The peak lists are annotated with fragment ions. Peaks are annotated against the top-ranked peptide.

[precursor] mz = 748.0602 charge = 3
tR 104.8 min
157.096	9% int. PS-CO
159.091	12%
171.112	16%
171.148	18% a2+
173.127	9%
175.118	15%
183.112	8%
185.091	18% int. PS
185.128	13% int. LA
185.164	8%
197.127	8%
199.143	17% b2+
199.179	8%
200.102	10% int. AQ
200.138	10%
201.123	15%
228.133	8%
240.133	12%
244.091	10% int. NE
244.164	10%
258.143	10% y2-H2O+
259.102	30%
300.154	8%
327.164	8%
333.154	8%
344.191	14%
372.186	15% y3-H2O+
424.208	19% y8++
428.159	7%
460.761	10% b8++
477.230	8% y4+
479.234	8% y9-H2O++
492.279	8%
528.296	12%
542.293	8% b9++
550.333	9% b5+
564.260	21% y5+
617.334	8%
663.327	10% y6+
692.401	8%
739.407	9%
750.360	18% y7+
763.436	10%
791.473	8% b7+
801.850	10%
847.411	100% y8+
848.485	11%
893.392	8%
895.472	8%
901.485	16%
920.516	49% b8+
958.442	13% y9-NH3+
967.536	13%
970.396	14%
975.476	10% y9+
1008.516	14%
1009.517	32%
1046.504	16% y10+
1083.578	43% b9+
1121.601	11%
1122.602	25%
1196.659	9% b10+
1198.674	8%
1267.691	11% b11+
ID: VVLHTLQEYLAQPSVSSNEK (confidence 99%)
Modifications: none | Theoretical neutral mass: 2241.1641 Da | Precursor mass error: -2.4 ppm | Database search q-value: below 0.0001 | Protein match: E3 SUMO-protein ligase RanBP2 (RANBP2, A0A671X3V7) | Position in protein: 206-225 | Neutral mass: 2241.159 Da

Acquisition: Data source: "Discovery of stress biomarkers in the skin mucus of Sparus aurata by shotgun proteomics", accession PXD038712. The sample analysed here came from Sparus aurata. Conditions of this sample: material: skin mucus; treatment: hypoxia. Protease used: trypsin. MS used: Q Exactive.